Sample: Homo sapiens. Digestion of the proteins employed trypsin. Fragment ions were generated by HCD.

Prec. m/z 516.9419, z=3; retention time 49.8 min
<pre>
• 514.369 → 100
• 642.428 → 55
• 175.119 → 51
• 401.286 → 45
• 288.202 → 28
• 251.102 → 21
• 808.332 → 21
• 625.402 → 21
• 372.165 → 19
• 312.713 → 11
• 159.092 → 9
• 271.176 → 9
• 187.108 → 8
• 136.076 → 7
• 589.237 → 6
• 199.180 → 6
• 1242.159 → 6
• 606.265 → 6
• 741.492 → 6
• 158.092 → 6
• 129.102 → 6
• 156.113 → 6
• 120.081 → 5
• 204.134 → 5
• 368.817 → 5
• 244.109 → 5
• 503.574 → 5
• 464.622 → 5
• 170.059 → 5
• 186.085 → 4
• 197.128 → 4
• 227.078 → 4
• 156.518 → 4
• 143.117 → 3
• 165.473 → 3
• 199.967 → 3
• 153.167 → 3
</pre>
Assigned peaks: 175.119 (y1 +R), 288.202 (y2 +L), 401.286 (y3 +I), 514.369 (y4 +L), 642.428 (y5 +Q), 741.492 (y6 +V), 244.109 (b2 +WG), 372.165 (b3 +Q), 606.265 (b5 +YA), 158.092 (y1-NH3), 271.176 (y2-NH3), 625.402 (y5-NH3), 589.237 (b5-NH3), 186.085 (int GQ), 136.076 (immonium Y), 159.092 (immonium W)
Proposed peptide: WGQYASDVQLILR, almost certain, 99%
Formula: C71H109N19O20
Monoisotopic mass: 1547.8096 Da
Precursor error: -3.7 ppm
Organism: Homo sapiens
Stretches of unproven order: W1-G2, Y4-A5, S6-D7